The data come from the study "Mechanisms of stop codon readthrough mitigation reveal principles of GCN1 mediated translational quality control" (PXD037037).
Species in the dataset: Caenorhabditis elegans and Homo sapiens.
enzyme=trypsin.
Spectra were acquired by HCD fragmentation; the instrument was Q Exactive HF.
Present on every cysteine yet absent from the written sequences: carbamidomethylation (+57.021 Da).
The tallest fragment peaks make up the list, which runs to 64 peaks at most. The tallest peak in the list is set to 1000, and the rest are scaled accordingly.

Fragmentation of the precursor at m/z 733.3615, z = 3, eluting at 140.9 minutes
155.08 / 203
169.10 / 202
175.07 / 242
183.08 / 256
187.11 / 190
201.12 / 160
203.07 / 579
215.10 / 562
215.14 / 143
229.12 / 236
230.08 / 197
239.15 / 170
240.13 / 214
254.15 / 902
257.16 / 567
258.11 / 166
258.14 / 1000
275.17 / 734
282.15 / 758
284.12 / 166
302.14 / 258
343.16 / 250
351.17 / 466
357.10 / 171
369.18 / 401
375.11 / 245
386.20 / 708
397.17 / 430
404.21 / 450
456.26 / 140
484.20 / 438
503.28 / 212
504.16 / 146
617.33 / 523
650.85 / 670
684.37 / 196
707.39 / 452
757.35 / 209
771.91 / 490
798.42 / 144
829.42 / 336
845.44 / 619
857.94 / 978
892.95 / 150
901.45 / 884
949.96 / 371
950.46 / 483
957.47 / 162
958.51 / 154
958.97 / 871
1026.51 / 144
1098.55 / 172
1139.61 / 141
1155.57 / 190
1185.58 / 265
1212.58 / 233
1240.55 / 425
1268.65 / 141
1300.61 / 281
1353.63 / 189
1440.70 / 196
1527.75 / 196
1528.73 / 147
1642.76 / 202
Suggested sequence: [Gln->pyro-Glu]-QAVDSGDEIGRELLDNVEQK
Chance of being right: 99%
Modified residues: cyclisation to pyroglutamate on the N-terminus
Chemical formula: C91H148N26O37
Error: +5.8 ppm
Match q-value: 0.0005
Protein match: Reticulon-like protein (ret-1, G5EDI2)
Assigned peaks: 258.14 -> y2-NH3, 857.94 -> y15++, 254.15 -> a3, 901.45 -> y16++, 958.97 -> y17++, 282.15 -> b3, 275.17 -> y2, 386.20 -> y3-H2O, 650.85 -> y11++, 845.44 -> y7, 203.07 -> internal DS, 257.16 -> y2-H2O, 215.10 -> internal VD, 617.33 -> y5, 771.91 -> y13++, 950.46 -> y17-NH3++, 707.39 -> y12++, 404.21 -> y3, 484.20 -> b5, 397.17 -> b4, 1240.55 -> b12, 369.18 -> a4, 949.96 -> y17-H2O++, 829.42 -> y14++, 302.14 -> internal VDS, 183.08 -> b2, 343.16 -> internal LDN, 375.11 -> internal DSGD, 175.07 -> internal DS-CO, 229.12 -> internal LD, 503.28 -> y4, 155.08 -> a2, 230.08 -> internal DN, 187.11 -> internal VD-CO, 1353.63 -> b13, 258.11 -> internal EQ, 201.12 -> internal LD-CO, 456.26 -> internal EIGR